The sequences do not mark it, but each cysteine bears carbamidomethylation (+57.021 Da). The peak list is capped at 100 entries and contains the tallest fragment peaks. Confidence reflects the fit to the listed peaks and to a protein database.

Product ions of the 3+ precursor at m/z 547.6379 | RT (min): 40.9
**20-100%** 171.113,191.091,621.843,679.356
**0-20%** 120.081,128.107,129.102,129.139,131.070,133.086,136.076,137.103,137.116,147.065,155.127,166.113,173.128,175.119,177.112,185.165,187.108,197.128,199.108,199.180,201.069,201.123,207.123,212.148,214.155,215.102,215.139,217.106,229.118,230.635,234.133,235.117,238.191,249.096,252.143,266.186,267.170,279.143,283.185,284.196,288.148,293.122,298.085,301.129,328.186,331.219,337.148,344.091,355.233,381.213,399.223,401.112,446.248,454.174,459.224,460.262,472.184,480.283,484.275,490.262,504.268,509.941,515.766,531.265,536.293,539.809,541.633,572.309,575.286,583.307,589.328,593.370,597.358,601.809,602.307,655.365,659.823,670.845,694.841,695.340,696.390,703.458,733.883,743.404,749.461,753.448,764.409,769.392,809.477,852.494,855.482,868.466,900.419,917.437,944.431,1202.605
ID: [Acetyl]-LKDVLLQVDDERR [very strong, 99%]
PTMs: acetylation on the N-terminus | Monoisotopic mass: 1639.8893 Da | Error: +1.5 ppm | Share of listed intensity explained: 39% | Bonds covered: 10 of 12 | Species: Homo sapiens
What each peak is: 679.356 y11++, 621.843 y10++, 572.309 y9++, 541.633 precursor-H2O+++, 266.186 b2-H2O, 515.766 y8++, 328.186 internal-DVL, 128.107 a1, 175.119 y1, 743.404 y12++, 575.286 y4, 267.170 b2-NH3, 460.262 y3, 399.223 b3, 230.635 y3++, 284.196 b2, 355.233 internal-LLQ, 337.148 y5-NH3++, 381.213 b3-H2O, 670.845 y11-NH3++, 593.370 b5-H2O, 279.143 y4-H2O++, 480.283 b4-H2O, 900.419 y7-NH3, 166.113 y2++, 331.219 y2, 459.224 y7++, 288.148 y4++, 917.437 y7

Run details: The sample was taken from Homo sapiens. Recorded for this sample: strain: A549; material: cells; treatment: TNF-alpha; extract: FLAG-TNF receptor complex pull-down, in-gel digestion; method: SILAC labelling; fraction: 2. Peptides were generated by digestion with trypsin. The experiment used HCD for fragmentation.